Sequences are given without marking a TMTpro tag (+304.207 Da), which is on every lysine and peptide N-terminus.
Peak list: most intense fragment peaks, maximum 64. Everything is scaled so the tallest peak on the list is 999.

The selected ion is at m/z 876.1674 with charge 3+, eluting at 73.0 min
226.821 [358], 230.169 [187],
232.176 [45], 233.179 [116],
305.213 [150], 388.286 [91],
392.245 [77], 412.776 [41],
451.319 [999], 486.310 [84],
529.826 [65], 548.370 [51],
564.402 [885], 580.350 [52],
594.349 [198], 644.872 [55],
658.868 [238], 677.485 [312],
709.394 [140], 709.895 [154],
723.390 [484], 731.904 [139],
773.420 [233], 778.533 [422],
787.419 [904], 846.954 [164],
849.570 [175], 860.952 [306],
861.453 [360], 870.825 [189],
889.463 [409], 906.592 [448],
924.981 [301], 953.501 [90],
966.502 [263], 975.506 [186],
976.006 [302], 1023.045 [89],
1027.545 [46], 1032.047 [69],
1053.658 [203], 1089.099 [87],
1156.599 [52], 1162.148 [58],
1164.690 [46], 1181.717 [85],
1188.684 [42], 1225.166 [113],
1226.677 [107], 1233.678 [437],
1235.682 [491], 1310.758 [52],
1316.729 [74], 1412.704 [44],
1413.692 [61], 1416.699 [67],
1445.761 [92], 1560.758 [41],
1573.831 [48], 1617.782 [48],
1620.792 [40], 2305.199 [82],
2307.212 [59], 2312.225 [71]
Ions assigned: 305.213 = whole tag, 392.245 = b1+, 412.776 = b2++, 451.319 = y1+, 486.310 = b3++, 529.826 = b4++, 564.402 = y2+, 594.349 = b5++, 658.868 = b6++, 677.485 = y3+, 723.390 = b7++, 778.533 = y4+, 787.419 = b8++, 849.570 = y5+, 860.952 = b9++, 861.453 = b9++ iso1, 889.463 = b10++, 906.592 = y6+, 924.981 = b11++, 966.502 = b12-H2O++, 975.506 = b12++, 976.006 = b12++ iso1, 1023.045 = b13-H2O++, 1032.047 = b13++, 1053.658 = y7+, 1164.690 = y8-NH3+, 1181.717 = y8+, 1310.758 = y9+, 1316.729 = b6+, 1445.761 = b7+, 1573.831 = b8+
Candidate: SKFSEEEQFGATIIK
Confidence in the match: high, 99%
Alternative assignments: none close
Mods: only the fixed ones
Elemental formula: C101[13C]21H195N21[15N]6O35
Monoisotopic mass: 2625.4836 Da
Bonds covered: 14 of 14
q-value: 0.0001
Source protein: Chaperonin GroEL (groEL, Q6MRI1)
Protein positions: 428-442
Species: Bdellovibrio bacteriovorus
Observed mass: 2625.480 Da

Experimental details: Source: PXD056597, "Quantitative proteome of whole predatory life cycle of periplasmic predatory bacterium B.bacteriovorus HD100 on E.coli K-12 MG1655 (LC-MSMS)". Source organism: Bdellovibrio bacteriovorus HD100. Cleaved with trypsin. MS used: Orbitrap Fusion Lumos.